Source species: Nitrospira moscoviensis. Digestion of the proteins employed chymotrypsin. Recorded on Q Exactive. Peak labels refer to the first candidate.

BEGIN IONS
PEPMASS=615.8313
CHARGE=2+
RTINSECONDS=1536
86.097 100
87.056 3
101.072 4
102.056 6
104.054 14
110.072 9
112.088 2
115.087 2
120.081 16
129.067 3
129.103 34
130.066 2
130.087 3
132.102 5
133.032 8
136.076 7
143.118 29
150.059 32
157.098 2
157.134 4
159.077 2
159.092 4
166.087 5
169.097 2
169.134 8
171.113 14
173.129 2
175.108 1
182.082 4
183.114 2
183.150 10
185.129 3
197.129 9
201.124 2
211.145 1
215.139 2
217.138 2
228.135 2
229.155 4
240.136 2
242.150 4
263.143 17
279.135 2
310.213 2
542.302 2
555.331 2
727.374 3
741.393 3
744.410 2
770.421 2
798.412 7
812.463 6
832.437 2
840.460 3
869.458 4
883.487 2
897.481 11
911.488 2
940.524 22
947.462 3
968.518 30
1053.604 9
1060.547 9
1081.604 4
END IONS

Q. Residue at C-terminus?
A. Methionine (M)

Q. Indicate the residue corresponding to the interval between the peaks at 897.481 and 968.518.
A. The separation is 71.037, consistent with alanine (A) at residue mass 71.037.

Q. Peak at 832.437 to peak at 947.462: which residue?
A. That is a gap of 115.025, so it matches aspartate (D) (residue mass 115.027).

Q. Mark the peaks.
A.
150.059 y(1)
263.143 y(2)
832.437 y(8)
947.462 y(9)
1060.547 y(10)
171.113 b(2)
555.331 b(5)
741.393 b(7)
840.460 b(8)
897.481 b(9)
968.518 b(10)
1081.604 b(11)
143.118 a(2)
812.463 a(8)
940.524 a(10)
1053.604 a(11)
101.072 int GA-CO
129.067 int GA
129.103 int GV-CO
157.098 int GV
157.134 int AL-CO
185.129 int AL
228.135 int VGA
242.150 int GAL
86.097 L/I immonium
102.056 E immonium
104.054 M immonium
112.088 R-NH3 immonium

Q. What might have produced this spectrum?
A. AVLDREGVGALM
ID confidence: 0.99